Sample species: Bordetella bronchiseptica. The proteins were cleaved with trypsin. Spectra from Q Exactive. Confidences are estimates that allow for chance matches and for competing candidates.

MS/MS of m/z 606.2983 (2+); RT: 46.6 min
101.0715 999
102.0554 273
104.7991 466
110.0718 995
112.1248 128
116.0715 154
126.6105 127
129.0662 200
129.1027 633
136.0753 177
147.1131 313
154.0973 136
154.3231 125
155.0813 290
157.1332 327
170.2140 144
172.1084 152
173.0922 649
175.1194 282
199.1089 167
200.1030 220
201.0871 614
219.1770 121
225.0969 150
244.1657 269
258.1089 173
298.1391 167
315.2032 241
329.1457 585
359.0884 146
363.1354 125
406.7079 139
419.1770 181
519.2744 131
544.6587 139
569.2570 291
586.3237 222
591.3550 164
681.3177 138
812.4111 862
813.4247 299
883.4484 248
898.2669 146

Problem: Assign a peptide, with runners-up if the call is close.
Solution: AEQAPEAAEAPK, probability 99%

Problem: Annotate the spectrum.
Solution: 101.0715 immonium Q, 812.4111 y8, 173.0922 a2, 129.1027 y1-H2O, 201.0871 b2, 329.1457 b3, 147.1131 y1, 569.2570 int PEAAEA, 102.0554 immonium E, 244.1657 y2, 883.4484 y9, 315.2032 y3, 586.3237 y6, 298.1391 int APE, 406.7079 y8²⁺

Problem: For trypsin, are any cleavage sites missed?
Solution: Zero missed sites.